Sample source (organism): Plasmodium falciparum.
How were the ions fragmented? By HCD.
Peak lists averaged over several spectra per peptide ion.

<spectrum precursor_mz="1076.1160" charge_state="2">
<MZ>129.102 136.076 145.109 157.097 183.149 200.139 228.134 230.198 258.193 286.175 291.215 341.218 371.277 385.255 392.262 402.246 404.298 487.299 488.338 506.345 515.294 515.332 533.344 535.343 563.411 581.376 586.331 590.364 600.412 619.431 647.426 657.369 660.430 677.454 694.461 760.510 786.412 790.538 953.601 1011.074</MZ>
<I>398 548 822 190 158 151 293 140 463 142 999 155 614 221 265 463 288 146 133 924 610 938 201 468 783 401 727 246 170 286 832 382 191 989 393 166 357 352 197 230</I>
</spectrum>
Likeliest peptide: (itraq4)-LIYLLC(cam)DYYINK(itraq4)K(itraq4)
P(correct): 0.99
Alternative assignments: none found
Theoretical neutral mass: 2150.2175 Da | Matched intensity: 53% | Bond coverage: 9 of 12
Assigned peaks: 136.076 imm Y, 145.109 intact tag, 200.139 int IN-CO, 228.134 int IN, 230.198 a1, 258.193 b1, 291.215 y1, 371.277 b2, 506.345 a3, 563.411 y2, 619.431 a4, 647.426 b4, 660.430 y3-NH3, 677.454 y3, 760.510 b5, 790.538 y4, 953.601 y5